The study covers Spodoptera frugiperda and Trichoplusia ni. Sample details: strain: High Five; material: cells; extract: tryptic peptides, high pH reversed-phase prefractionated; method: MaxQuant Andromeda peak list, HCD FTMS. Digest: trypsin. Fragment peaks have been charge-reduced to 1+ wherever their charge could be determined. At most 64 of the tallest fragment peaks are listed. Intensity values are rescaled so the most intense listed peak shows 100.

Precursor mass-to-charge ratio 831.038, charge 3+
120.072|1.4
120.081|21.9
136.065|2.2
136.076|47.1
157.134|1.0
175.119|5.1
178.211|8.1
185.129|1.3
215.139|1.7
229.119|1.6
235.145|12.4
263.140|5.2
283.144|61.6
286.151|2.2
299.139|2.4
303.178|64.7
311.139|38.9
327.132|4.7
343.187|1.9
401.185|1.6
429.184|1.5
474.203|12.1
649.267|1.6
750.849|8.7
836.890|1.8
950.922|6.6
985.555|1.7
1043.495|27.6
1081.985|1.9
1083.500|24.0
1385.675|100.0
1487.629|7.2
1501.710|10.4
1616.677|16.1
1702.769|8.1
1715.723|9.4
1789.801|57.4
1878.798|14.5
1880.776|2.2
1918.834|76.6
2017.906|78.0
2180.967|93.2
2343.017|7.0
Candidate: FYYVESSDDWRPSPIC(cam)ADQR (confidence 99%)
Modified residues: carbamidomethylation on C16 | Monoisotopic mass: 2490.0910 Da | Matched intensity: 87% | Backbone bonds with an ion: 11 of 19 | Taxon: Trichoplusia ni | Neutral mass: 2490.092 Da | Residues the ladder does not order: F1-Y2, S7-D8, W10-R11, P12-I15, C16-D18
Explained peaks: 1385.675: y11, 2180.967: y18, 2017.906: y17, 1918.834: y16, 303.178: y2, 283.144: a2, 1789.801: y15, 136.076: imm(Y), 311.139: b2, 1043.495: y9, 120.081: imm(F), 235.145: YV-CO internal, 474.203: b3, 750.849: y12^2, 1702.769: y14, 950.922: y16-H2O^2, 263.140: YV internal, 175.119: y1, 327.132: YY internal, 299.139: YY-CO internal, 286.151: y2-NH3, 1081.985: y18-H2O^2, 343.187: WR internal, 649.267: y5, 229.119: VE internal